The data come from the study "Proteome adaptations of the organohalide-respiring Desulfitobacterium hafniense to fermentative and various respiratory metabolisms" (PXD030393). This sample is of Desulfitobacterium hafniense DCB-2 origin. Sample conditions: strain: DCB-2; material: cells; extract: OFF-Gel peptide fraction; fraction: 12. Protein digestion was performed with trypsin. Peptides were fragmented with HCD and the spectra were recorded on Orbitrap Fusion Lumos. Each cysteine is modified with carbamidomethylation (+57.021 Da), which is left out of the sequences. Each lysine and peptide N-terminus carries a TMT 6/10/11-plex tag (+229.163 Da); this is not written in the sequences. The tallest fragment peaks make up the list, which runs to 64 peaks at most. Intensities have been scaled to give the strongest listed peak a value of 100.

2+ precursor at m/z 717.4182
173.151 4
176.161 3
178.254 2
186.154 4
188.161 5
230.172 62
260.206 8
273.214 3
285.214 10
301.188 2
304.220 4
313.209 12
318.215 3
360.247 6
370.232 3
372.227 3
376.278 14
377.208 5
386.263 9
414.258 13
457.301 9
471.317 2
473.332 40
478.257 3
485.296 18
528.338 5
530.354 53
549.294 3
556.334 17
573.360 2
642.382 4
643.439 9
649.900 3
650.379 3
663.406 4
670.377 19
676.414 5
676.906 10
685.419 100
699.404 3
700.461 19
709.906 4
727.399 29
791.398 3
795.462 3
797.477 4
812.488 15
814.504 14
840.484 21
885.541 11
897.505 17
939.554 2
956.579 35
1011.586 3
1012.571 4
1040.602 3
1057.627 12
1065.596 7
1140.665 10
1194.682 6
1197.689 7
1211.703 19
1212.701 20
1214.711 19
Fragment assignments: 230.17 (tag ion), 376.28 (y1+), 377.21 (b1+), 414.26 (b2-CH4SO+), 473.33 (y2+), 478.26 (b2+), 485.30 (b3-CH4SO+), 530.35 (y3+), 549.29 (b3+), 556.33 (b4-CH4SO+), 643.44 (y4+), 670.38 (b5-CH4SO+), 685.42 (p-CH4SO++), 700.46 (y5+), 727.40 (b6-CH4SO+), 791.40 (b6+), 797.48 (y6-NH3+), 814.50 (y6+), 840.48 (b7-CH4SO+), 885.54 (y7+), 897.51 (b8-CH4SO+), 939.55 (y8-NH3+), 956.58 (y8+), 1040.60 (y9-NH3+), 1057.63 (y9+)
Possible sequences:
1. M[Oxidation]TAANGLGPK (prob. 0.99)
Modifications: oxidation on M1
Molecular formula: C56[13C]8H110N14[15N]2O18S
Precursor error: +7.3 ppm
Bonds covered: 9 of 9
Protein match: FMN-binding domain protein (Dhaf_3775, B8FRN1)
Protein positions: 94-103
Observed mass: 1432.822 Da
Stretches of unproven order: none